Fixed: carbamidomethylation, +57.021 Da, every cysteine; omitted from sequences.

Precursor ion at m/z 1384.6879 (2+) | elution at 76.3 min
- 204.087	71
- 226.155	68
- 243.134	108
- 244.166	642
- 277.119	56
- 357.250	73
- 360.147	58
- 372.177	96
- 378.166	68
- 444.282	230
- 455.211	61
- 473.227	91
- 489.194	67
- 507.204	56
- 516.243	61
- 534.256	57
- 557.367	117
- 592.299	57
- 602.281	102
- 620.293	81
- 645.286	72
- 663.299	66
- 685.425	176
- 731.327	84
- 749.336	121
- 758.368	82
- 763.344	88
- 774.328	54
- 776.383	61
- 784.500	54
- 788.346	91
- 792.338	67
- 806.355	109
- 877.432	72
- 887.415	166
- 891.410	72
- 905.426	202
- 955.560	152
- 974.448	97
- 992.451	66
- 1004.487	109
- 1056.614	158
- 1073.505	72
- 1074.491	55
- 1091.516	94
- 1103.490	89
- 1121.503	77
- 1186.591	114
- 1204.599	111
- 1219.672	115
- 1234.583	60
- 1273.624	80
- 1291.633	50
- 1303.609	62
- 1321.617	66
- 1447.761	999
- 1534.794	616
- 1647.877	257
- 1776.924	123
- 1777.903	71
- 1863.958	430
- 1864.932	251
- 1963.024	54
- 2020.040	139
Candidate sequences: not identified
Precursor neutral mass: 2767.361 Da

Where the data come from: The sample originates from Psylliodes chrysocephalus. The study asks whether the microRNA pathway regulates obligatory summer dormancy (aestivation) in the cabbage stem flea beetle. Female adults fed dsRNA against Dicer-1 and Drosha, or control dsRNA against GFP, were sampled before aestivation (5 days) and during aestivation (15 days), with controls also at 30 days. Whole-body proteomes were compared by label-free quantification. Sample conditions: material: whole body, adult females (pool of 4). Digestion: trypsin. The instrument in this experiment was Q Exactive; ions were fragmented by HCD.